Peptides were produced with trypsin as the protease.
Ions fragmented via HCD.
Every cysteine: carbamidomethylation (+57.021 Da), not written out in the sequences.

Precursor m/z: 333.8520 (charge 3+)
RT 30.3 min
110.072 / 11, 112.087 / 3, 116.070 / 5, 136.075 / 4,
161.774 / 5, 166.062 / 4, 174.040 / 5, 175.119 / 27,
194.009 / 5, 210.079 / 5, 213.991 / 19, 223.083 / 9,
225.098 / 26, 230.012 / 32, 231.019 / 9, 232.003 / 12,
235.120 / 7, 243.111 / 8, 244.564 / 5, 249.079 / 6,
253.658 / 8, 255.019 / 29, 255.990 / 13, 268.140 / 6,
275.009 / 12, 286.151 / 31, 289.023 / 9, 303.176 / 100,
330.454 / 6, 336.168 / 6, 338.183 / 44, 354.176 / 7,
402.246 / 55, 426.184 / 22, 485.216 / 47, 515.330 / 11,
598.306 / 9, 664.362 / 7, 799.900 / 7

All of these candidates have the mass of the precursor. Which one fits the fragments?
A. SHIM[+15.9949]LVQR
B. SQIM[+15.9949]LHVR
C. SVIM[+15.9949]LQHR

Candidate A, SHIM[+15.9949]LVQR. For the b and y ions, the match counts are 9 for A, 1 for B and 1 for C.

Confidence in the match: secure, 99%
Matched peaks:
- 110.072: immonium H
- 112.087: immonium R-17
- 175.119: y1
- 225.098: b2
- 243.111: b4(2+)
- 286.151: y2-17
- 303.176: y2
- 338.183: b3
- 402.246: y3
- 485.216: b4
- 515.330: y4
- 598.306: b5